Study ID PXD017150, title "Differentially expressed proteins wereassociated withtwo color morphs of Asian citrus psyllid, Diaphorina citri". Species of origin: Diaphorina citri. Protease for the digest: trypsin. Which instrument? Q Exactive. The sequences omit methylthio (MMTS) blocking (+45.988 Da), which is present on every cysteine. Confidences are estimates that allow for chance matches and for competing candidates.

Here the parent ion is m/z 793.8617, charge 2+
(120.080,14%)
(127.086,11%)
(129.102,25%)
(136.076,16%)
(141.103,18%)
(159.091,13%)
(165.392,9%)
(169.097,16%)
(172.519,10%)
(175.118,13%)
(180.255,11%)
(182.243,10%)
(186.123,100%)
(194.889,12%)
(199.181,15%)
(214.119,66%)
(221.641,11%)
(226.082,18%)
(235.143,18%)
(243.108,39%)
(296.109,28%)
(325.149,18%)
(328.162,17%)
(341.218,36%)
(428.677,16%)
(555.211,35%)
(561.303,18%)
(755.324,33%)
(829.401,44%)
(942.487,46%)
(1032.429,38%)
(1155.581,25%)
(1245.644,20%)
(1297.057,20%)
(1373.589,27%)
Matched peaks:
296.109 y2
555.211 y5
755.324 y7
1032.429 y9
1373.589 y12
214.119 b2
328.162 b3
129.102 y1-H2O
186.123 a2
243.108 internal-NQ
136.076 immonium Y
Ranked matches:
1. NVNQVNYSIGAMCK - 90%
Monoisotopic mass: 1585.7051 Da; Mass error: +2.4 ppm; Share of listed intensity explained: 49%; Backbone bonds with an ion: 6 of 13; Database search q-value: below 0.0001; Taxon: Diaphorina citri; Precursor neutral mass: 1585.709 Da; Residues whose order the peaks leave open: N1-V2, Q4-V5, N6-Y7, S8-I9, G10-M12, C13-K14